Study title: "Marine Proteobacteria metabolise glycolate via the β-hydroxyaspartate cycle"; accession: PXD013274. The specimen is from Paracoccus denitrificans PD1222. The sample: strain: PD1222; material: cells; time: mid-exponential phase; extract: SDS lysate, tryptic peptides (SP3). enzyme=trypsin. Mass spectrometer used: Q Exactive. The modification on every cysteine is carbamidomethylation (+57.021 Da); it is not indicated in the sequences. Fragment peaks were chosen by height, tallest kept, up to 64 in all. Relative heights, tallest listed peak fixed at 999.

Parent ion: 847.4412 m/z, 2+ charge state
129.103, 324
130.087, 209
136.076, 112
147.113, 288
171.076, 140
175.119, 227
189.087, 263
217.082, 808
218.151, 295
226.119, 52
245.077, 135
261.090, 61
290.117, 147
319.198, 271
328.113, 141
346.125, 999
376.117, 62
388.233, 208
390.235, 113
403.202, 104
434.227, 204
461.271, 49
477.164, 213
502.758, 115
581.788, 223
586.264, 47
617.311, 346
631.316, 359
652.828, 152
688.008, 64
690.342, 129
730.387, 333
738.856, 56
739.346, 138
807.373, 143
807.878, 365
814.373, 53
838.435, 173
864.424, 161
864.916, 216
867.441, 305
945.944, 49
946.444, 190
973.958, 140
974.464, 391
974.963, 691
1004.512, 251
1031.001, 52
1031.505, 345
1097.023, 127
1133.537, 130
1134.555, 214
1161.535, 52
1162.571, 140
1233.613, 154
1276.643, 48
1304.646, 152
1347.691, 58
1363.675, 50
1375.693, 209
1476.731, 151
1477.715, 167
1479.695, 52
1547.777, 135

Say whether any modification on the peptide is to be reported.
Modifications to report: none.

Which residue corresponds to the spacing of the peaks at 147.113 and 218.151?
The gap equals 71.038 and corresponds to alanine (A), which has a residue mass of 71.037.

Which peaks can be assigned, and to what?
y1 (147.113); y2 (218.151); y3 (319.198); y4 (390.235); y5 (461.271); b3 (290.117); b4 (403.202); b6 (690.342); b10 (1162.571); b10(2+) (581.788); b11 (1233.613); b11(2+) (617.311); b12 (1304.646); b12(2+) (652.828); b13 (1375.693); b14 (1476.731); b15 (1547.777); y1-18 (129.103); y1-17 (130.087); a13 (1347.691); precursor-18(2+) (838.435)

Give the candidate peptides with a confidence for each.
SAMIMRPVFEAAATAK - near certain, 99%

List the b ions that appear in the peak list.
b3, b4, b6, b10, b11, b12, b13, b14 and b15.